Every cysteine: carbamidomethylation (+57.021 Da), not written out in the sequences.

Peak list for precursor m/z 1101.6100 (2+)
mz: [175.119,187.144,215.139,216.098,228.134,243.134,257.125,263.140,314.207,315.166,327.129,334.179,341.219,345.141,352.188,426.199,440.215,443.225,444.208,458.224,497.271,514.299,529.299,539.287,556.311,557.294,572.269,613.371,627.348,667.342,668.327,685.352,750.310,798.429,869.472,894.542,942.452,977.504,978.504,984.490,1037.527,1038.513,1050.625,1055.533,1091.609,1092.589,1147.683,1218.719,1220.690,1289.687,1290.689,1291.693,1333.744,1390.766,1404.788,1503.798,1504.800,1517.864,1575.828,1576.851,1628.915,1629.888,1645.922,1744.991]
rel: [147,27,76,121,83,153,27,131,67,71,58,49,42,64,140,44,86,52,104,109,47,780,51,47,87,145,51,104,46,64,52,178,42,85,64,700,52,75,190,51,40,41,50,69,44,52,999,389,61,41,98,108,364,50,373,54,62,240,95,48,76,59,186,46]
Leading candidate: IESQVQLADAPGVPALVPLER (almost certain, 99%)
Modified residues: none
Theoretical neutral mass: 2201.2056 Da
Precursor error: -0.1 ppm
Explained intensity: 79%
Protein's organism: Myxococcus xanthus
Stretches of unproven order: I1-E2, S3-Q4, G12-V13, P14-L16, P18-E20
Labelled peaks:
* 1147.683 = y11
* 514.299 = y4
* 894.542 = y8
* 1218.719 = y12
* 1404.788 = y14
* 1333.744 = y13
* 1517.864 = y15
* 1645.922 = y16
* 685.352 = b6
* 243.134 = b2
* 175.119 = y1
* 557.294 = b5
* 216.098 = internal SQ
* 458.224 = b4
* 613.371 = y5
* 444.208 = internal ESQV
* 440.215 = b4-H2O
* 798.429 = b7
* 228.134 = internal QV
* 215.139 = a2
* 1628.915 = y16-NH3
* 315.166 = internal SQV
* 1055.533 = b10
* 345.141 = internal ESQ
* 667.342 = b6-H2O
* 869.472 = b8
* 327.129 = internal ESQ-H2O
* 668.327 = b6-NH3
* 1092.589 = p-H2O^2+
* 443.225 = internal SQVQ
* 984.490 = b9
* 529.299 = a5
* 1050.625 = y10
* 539.287 = b5-H2O
* 497.271 = y4-NH3
* 1744.991 = y17
* 341.219 = internal VQL
* 1038.513 = b10-NH3
* 1037.527 = b10-H2O

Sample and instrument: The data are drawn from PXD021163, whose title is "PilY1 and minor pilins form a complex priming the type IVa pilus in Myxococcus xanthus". Derived from Myxococcus xanthus DK 1622. Conditions of this sample: strain: DK1622 derivative. The peptides result from digestion with trypsin. Data were collected on Q Exactive.